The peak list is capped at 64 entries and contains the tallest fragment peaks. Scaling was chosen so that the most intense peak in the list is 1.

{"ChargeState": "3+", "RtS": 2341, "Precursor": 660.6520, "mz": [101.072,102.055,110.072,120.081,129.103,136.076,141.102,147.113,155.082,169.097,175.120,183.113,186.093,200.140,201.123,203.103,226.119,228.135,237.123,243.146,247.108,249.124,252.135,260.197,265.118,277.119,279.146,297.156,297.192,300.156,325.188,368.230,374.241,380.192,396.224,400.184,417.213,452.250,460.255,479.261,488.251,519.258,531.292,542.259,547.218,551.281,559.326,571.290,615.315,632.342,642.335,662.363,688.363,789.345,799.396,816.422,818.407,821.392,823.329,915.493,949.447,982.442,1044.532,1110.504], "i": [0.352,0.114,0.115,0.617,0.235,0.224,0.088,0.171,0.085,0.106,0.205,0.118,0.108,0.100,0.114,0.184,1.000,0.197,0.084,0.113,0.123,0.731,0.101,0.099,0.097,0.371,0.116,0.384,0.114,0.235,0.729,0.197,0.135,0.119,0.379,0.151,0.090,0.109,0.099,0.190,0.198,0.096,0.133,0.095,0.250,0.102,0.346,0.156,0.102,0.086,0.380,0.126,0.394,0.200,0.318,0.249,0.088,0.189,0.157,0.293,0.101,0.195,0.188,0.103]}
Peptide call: FEPSSQM[+15.9949]IEVQEGQNLK (0.99)
Mods: oxidation on M7
Theoretical neutral mass: 1978.9306 Da
Order not fixed by the main ion series: F1-E2, P3-M7, G13-Q14
Ions assigned:
249.12	a2
120.08	imm(F)
688.36	y6
277.12	b2
101.07	imm(Q)
559.33	y5
799.40	y7-NH3
915.49	y8
547.22	internal PSSQM[+15.9949]
816.42	y7
129.10	y1-H2O
1044.53	y9
147.11	y1
823.33	b7
400.18	internal PSSQ
374.24	y3
102.06	imm(E)
260.20	y2

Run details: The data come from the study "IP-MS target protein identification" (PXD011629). The sample: material: SDS-PAGE gel band of immunoprecipitate; treatment: immunoprecipitation with monoclonal antibody; extract: antibody pull-down, in-gel digest. Proteins were proteolysed with trypsin. Fragmentation | HCD.